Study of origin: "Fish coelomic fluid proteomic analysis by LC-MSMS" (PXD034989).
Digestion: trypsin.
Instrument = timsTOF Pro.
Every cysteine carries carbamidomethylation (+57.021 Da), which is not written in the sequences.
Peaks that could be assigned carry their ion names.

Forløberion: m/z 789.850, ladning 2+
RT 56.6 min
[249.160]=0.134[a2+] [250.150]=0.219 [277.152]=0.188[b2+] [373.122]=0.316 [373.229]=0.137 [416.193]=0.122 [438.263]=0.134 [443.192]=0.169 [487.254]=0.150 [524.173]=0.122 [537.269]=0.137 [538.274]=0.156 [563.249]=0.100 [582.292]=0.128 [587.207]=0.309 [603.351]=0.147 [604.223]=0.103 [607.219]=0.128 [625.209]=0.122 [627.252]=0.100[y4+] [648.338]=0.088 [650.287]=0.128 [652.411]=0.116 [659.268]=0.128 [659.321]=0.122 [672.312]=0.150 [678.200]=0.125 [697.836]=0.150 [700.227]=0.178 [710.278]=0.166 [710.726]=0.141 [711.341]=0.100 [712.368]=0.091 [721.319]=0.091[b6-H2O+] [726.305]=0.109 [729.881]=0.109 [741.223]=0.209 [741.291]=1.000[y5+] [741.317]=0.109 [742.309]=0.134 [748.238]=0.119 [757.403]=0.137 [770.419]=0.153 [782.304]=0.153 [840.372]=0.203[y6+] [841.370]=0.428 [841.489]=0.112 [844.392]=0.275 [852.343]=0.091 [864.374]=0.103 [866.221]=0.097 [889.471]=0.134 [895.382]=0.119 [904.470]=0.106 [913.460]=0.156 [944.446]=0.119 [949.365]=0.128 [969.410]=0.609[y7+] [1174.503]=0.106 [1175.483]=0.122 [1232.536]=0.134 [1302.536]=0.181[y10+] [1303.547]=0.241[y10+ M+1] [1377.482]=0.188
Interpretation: YIEGFEVNYECR
Confidence in the match: 90%
Mods: only the fixed ones; Matched intensity: 25%; Backbone bonds with an ion: 5 of 11; Order taken from the database: Y1-I2, E3-F5, Y9-R12